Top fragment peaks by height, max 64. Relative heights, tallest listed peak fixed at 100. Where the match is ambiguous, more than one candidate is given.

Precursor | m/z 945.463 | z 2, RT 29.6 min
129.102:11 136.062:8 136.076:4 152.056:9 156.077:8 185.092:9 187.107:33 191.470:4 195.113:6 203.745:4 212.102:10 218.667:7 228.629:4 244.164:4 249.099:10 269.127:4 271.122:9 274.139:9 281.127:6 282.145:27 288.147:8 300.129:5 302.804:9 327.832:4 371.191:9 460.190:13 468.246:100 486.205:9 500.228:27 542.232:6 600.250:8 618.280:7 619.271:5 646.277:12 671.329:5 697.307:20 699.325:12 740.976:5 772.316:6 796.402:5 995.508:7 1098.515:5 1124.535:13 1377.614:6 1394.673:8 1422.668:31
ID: MRPDQAPAKEPSNPPSPA
Match probability: 0.99
Calculated mass: 1888.9101 Da | Intensity explained: 61% | Protein: Probable RNA-binding protein sce3 (ALT_3464, A0AAN4T9I1)
Peak labels:
* 187.107 = y2
* 274.139 = y3
* 371.191 = y4
* 468.246 = y5
* 288.147 = b2
* 500.228 = b4
* 699.325 = b6
* 995.508 = b9
* 1124.535 = b10
* 1422.668 = b13
* 271.122 = b2-NH3
* 671.329 = a6
* 1394.673 = a13
* 185.092 = int. PS
* 195.113 = int. PP
* 212.102 = int. NP
* 282.145 = int. PPS

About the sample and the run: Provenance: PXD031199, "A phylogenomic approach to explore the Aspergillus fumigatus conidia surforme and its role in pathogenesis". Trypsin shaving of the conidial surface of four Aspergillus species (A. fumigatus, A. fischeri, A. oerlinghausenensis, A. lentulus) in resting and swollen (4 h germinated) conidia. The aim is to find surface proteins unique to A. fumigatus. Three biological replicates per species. Experimental condition: material: conidial surface peptides (trypsin shaving); medium: potato dextrose agar. Proteins were cut into peptides with trypsin. The instrument in this experiment was Q Exactive HF.